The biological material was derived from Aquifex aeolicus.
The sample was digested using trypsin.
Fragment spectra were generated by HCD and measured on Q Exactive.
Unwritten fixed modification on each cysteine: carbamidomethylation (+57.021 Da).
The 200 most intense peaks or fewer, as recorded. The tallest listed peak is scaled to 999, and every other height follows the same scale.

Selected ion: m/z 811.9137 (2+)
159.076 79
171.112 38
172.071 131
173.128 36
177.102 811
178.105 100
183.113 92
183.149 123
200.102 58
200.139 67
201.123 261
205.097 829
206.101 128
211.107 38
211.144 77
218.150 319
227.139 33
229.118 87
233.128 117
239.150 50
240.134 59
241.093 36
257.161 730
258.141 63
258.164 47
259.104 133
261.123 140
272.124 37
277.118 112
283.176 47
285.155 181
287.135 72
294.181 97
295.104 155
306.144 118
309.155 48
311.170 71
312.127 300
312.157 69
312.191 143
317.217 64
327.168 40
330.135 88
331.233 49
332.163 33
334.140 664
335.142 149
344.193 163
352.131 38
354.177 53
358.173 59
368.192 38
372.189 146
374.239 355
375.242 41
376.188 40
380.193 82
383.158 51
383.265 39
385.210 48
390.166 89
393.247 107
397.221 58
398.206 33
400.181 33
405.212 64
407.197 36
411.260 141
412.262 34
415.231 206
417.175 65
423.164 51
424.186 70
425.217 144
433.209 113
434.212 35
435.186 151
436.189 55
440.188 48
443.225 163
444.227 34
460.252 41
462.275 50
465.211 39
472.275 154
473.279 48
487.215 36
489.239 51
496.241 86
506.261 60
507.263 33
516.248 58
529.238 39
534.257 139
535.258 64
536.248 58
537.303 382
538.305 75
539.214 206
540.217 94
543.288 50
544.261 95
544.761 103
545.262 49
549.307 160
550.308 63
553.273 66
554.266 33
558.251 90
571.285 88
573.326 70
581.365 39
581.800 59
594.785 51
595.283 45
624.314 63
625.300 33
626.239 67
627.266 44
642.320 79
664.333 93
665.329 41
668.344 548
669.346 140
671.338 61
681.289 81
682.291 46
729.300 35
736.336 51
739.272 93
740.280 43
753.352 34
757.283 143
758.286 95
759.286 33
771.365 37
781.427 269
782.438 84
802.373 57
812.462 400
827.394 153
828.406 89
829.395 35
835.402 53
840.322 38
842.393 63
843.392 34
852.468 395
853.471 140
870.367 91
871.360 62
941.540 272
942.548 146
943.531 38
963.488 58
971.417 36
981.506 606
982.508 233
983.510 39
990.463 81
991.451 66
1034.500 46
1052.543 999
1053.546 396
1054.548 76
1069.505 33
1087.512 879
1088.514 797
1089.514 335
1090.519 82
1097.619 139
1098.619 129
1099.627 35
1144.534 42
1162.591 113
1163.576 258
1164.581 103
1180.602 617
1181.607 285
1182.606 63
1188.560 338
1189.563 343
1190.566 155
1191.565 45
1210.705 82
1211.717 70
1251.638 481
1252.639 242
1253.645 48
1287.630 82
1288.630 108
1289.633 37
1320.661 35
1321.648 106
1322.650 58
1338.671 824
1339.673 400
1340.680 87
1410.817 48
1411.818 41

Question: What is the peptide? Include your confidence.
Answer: GGGISAQAEAIMYGVAK
ID confidence: confident

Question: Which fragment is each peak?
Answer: 1052.54 y10, 1338.67 y13, 257.16 a4, 1180.60 y11, 981.51 y9, 668.34 y6, 1251.64 y12, 1339.67 y13+i, 1053.55 y10+i, 852.47 y8, 537.30 y5, 374.24 y4, 218.15 y2, 1181.61 y11+i, 781.43 y7, 201.12 y2-17, 1163.58 y11-17, 1252.64 y12+i, 982.51 y9+i, 415.23 a6, 285.16 b4, 344.19 a5, 443.23 b6, 372.19 b5, 425.22 b6-18, 669.35 y6+i, 853.47 y8+i, 172.07 b3, 1162.59 y11-18, 1321.65 y13-17, 1164.58 y11-17+i, 571.29 b7, 1340.68 y13+2i, 159.08 internal SA, 642.32 b8, 1054.55 y10+2i, 538.31 y5+i, 287.14 internal SAQ, 200.14 y2-18, 553.27 b7-18, 317.22 y3, 1182.61 y11+2i, 624.31 b8-18, 842.39 b10, 358.17 internal SAQA, 581.80 y11-18(2+), 963.49 y9-18, 200.10 internal AQ, 1322.65 y13-17+i, 354.18 b5-18, 543.29 a7, 385.21 internal AEAI, 1253.65 y12+2i, 258.16 a4+i, 375.24 y4+i, 983.51 y9+2i, 352.13 internal MYG, 171.11 internal GI, 771.37 b9, 272.12 internal AEA, 1320.66 y13-18, 753.35 b9-18, 444.23 b6+i, 843.39 b10+i, 400.18 internal AQAE, 1069.51 b12-17
Looks chimeric with: GFEVTPYYDSMIAK/2 at m/z 810.88, with 205.10 b2, 331.23 y3, 334.14 b3, 433.21 b4, 462.28 y4, 534.26 b5, 549.31 y5, 664.33 y6, 827.39 y7, 990.46 y8, 1087.51 y9, 1188.56 y10, 1287.63 y11